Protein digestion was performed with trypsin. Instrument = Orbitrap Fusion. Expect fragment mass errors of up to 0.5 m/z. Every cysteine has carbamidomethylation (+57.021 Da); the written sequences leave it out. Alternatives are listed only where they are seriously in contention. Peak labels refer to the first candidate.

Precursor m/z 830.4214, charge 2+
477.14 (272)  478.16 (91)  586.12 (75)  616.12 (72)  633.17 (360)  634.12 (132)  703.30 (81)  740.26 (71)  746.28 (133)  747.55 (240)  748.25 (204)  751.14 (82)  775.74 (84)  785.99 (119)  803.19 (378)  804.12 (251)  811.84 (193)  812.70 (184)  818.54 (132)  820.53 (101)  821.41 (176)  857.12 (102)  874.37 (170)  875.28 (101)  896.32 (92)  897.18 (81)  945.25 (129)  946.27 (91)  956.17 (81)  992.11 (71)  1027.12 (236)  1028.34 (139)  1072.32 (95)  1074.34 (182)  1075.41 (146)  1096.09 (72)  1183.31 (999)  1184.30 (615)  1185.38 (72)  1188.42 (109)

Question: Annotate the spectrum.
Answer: y4+ at 477.14, y5+ +R at 633.17, y6+ +L at 746.28, y7+ +G at 803.19, y8+ +A at 874.37, y9+ +A at 945.25, y10+ +E at 1074.34, b6+ at 586.12, b8+ +EA at 785.99, b9+ +A at 857.12, b11+ +GL at 1027.12, b12+ +R at 1183.31, y5-NH3+ at 616.12, b10-H2O+ at 896.32, prec-H2O++ at 821.41, y4+ iso1 at 478.16, y5+ iso1 at 634.12, y7+ iso1 at 804.12, y8+ iso1 at 875.28, y9+ iso1 at 946.27, y10+ iso1 at 1075.41, b12+ iso1 at 1184.30

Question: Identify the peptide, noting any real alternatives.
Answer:
#1 SQADAIEAAGLRPDVF | 0.99